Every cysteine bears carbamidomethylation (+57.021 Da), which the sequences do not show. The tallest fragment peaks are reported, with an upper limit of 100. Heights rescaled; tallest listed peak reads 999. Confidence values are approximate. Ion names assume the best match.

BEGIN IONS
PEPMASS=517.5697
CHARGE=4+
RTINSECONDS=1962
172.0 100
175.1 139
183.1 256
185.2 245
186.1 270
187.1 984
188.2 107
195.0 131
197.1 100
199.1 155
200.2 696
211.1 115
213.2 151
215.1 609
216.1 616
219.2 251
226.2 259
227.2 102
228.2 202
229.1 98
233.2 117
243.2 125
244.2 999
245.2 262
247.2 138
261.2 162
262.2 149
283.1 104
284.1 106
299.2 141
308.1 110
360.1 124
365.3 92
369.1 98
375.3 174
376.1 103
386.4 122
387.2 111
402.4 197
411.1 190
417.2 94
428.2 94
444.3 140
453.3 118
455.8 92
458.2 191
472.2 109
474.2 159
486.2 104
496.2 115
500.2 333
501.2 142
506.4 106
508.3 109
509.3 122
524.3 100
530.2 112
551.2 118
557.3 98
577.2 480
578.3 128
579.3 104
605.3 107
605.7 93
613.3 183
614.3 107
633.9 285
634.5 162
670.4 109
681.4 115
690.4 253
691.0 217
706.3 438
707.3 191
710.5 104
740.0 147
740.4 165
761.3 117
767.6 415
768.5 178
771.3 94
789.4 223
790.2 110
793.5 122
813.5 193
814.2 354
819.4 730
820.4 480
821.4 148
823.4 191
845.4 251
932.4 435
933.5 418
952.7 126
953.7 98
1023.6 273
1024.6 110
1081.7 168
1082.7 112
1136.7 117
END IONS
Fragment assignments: 187.1 = a2+; 197.1 = b2-H2O+; 215.1 = b2+; 244.2 = y2+; 444.3 = y4+; 557.3 = y5+; 605.7 = y11++; 633.9 = y12++; 670.4 = y6+ or b6-H2O+; 690.4 = y13++ or b13-H2O++; 740.0 = y14++; 767.6 = y7+; 768.5 = y7+ isotope; 813.5 = y15++; 952.7 = y9+; 953.7 = y9+ isotope; 1081.7 = y10+; 1082.7 = y10+ isotope
Peptide call: LTNIFVIGKEGKPLISLPK
Match confidence: high
Chemical formula: C98H167N23O25
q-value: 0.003
Taxon: Chlamydomonas reinhardtii
Order not shown by the fragments: L1-T2, N3-I4, V6-I7, G11-K12, P13-L14, S16-L17, P18-K19

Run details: Species of origin: Chlamydomonas reinhardtii. Affinity purification-mass spectrometry of Venus-3xFLAG-tagged chloroplast proteins in Chlamydomonas reinhardtii was used to map chloroplast protein-protein interactions. Each tagged bait line was purified twice from independently grown cultures, and co-purifying proteins were identified by LC-MS/MS. Sample conditions: material: cells; genotype: expressing Venus-3xFLAG-tagged chloroplast protein; treatment: anti-FLAG affinity purification; medium: TP medium, air bubbling, 150 umol photons m-2 s-1 light; extract: FLAG pull-down eluate, in-gel tryptic digest. Digestion: trypsin. The instrument used was Orbitrap Fusion Lumos. The fragment scans are low resolution (about ±0.5 m/z).